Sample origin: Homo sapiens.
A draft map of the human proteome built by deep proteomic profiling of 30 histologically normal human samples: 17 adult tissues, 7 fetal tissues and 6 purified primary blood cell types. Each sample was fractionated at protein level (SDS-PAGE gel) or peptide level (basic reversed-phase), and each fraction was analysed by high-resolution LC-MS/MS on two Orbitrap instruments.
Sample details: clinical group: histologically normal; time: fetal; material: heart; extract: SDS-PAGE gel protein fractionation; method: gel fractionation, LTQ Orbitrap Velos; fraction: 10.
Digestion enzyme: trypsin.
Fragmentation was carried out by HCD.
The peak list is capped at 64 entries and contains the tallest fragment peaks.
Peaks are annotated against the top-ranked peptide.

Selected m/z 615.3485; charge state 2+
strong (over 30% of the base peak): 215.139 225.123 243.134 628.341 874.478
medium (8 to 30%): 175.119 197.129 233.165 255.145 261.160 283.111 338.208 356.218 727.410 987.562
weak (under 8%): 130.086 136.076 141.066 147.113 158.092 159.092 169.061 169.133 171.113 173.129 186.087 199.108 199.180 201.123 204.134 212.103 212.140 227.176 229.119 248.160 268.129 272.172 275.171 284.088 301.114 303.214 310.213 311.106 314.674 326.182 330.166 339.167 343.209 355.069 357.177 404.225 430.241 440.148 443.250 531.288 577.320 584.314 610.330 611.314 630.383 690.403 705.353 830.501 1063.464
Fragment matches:
| m/z | ion |
|---|---|
| 158.092 | y1-NH3 |
| 169.133 | int. VP-CO |
| 171.113 | int. PT-CO |
| 175.119 | y1 |
| 197.129 | int. VP |
| 199.108 | int. PT |
| 199.180 | int. IL-CO |
| 215.139 | a2 |
| 225.123 | b2-H2O |
| 227.176 | int. IL |
| 233.165 | int. LF-CO |
| 243.134 | b2 |
| 255.145 | y2-NH3 |
| 261.160 | int. LF |
| 272.172 | y2 |
| 314.674 | y6(2+) |
| 326.182 | y3-NH3 |
| 338.208 | b3-H2O |
| 343.209 | y3 |
| 356.218 | b3 |
| 357.177 | int. PTSA |
| 430.241 | y4 |
| 531.288 | y5 |
| 610.330 | y6-H2O |
| 611.314 | y6-NH3 |
| 628.341 | y6 |
| 727.410 | y7 |
| 874.478 | y8 |
| 987.562 | y9 |
First choice: (ac)-SILFVPTSAPR
Match confidence: 0.99
Matched intensity: 80%
Backbone bonds with an ion: 9 of 10
Protein: Endoplasmin (HSP90B1, P14625)
Protein positions: 385-395
Measured neutral mass: 1228.682 Da
Stretches of unproven order: S1-I2